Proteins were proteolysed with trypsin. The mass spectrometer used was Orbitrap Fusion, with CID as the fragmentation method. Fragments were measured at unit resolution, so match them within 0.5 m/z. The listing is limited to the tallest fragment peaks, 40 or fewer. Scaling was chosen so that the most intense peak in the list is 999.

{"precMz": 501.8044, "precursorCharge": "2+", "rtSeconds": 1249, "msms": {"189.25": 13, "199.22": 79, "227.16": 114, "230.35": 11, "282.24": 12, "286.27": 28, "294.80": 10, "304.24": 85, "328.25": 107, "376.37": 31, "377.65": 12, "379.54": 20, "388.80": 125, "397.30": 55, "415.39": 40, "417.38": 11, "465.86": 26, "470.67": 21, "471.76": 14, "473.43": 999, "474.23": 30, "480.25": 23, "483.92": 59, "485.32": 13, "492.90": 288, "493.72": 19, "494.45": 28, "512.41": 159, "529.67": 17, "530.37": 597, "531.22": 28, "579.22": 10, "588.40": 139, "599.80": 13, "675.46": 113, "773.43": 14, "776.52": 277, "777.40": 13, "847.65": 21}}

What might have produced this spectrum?
LLTSDPK(tmt)
Confidence in the match: very high, 98%

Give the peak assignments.
376.37 (y1); 473.43 (y2); 588.40 (y3); 675.46 (y4); 776.52 (y5); 388.80 (y5 2+); 227.16 (b2); 328.25 (b3); 415.39 (b4); 530.37 (b5); 397.30 (b4-H2O); 512.41 (b5-H2O); 199.22 (a2); 492.90 (precursor-H2O 2+); 531.22 (b5 iso1); 777.40 (y5 iso1)

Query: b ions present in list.
b2, b3, b4 and b5.

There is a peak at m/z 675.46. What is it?
Ion: y4. m/z: 675.46. Corresponds to the last 4 residues (SDPK), charge 1+.

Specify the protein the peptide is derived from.
Succinate--CoA ligase [GDP-forming] subunit beta, mitochondrial (Suclg2, Q9Z2I8), residues 349 to 355.

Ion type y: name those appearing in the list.
y1, y2, y3, y4 and y5.